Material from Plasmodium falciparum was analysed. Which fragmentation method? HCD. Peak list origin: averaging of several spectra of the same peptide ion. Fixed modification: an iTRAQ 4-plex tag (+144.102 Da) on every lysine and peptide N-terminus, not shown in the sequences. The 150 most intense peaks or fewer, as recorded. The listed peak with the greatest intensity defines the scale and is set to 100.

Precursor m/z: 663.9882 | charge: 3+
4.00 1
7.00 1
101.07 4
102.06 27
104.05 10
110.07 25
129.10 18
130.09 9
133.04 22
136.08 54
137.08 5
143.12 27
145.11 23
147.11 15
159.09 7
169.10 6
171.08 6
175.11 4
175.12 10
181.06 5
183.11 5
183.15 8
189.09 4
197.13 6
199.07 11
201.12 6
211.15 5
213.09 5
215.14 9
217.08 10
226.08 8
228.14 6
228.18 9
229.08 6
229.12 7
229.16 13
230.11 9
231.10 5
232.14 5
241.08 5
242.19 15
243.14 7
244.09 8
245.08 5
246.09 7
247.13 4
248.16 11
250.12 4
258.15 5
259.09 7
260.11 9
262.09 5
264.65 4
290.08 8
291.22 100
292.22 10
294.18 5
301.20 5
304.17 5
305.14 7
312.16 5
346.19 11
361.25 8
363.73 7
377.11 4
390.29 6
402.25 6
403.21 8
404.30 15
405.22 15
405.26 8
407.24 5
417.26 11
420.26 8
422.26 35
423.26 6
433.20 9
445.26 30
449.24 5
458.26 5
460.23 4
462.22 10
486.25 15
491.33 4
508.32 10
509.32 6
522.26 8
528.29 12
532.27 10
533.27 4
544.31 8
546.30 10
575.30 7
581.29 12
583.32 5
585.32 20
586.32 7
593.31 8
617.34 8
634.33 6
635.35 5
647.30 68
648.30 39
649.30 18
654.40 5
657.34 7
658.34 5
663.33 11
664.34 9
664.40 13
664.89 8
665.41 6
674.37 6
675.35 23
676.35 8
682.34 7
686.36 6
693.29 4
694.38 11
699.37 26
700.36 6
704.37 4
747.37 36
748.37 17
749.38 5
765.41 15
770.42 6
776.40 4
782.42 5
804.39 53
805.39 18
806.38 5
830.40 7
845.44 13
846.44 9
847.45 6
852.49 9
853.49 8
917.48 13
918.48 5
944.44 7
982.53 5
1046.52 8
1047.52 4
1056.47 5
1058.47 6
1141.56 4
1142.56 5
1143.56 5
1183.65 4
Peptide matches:
* SNVTEELENMNYMK: 99%
PTMs: only the fixed ones
Elemental formula: C78[13C]6H136N20[15N]2O29S2
Calculated mass: 1988.9427 Da
Cleavages seen: 13 of 13
Order not shown by the fragments: none
Peak labels:
  102.06 E immonium
  104.05 M immonium
  136.08 Y immonium
  137.08 Y immonium+i
  145.11 intact tag
  232.14 b1
  291.22 y1
  292.22 y1+i
  346.19 b2
  417.26 a3
  422.26 y2
  423.26 y2+i
  445.26 b3
  528.29 b4-H2O
  546.30 b4
  585.32 y3
  586.32 y3+i
  657.34 b5-H2O
  658.34 b5-H2O+i
  675.35 b5
  676.35 b5+i
  682.34 y4-NH3
  699.37 y4
  700.36 y4+i
  776.40 a6
  804.39 b6
  805.39 b6+i
  806.38 b6+2i
  830.40 y5
  917.48 b7
  918.48 b7+i
  944.44 y6
  1046.52 b8
  1047.52 b8+i
  1056.47 y7-NH3